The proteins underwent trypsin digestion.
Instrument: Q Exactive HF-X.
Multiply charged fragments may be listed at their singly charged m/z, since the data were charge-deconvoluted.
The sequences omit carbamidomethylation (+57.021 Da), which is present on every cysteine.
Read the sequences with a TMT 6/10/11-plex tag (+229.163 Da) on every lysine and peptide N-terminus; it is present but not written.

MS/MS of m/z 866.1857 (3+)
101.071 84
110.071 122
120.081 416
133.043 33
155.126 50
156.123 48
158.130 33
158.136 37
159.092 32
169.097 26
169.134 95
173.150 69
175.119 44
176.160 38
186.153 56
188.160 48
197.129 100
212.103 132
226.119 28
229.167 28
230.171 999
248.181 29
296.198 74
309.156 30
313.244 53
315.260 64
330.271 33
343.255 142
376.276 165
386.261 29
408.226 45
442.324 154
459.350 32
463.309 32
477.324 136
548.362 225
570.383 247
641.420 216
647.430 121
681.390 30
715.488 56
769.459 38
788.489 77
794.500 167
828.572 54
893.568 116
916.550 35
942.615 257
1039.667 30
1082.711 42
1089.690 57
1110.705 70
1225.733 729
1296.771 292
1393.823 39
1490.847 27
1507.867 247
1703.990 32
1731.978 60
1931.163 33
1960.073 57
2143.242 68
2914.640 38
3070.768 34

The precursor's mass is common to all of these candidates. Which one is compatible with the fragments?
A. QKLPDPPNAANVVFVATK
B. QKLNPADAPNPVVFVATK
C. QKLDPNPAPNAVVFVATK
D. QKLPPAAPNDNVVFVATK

B
A count of matched b and y ions gives 11 for A, 17 for B, 9 for C and 11 for D.

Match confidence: very high, 99%
Assigned peaks: 230.171 tag ion; 1225.733 b7; 120.081 Imm-F; 1296.771 b8; 942.615 b4; 1507.867 b10; 548.362 y3; 794.500 y5; 376.276 y1; 477.324 y2; 212.103 internal NP; 647.430 y4; 893.568 y6; 197.129 internal PV; 169.134 internal PV-CO; 101.071 Imm-Q; 296.198 internal PVV; 1110.705 b6; 1089.690 y8; 715.488 b2; 828.572 b3; 408.226 internal PNPV; 1082.711 a6; 1393.823 b9; 1703.990 b12; 309.156 internal PNP; 1039.667 b5; 1490.847 b10-NH3; 169.097 internal PA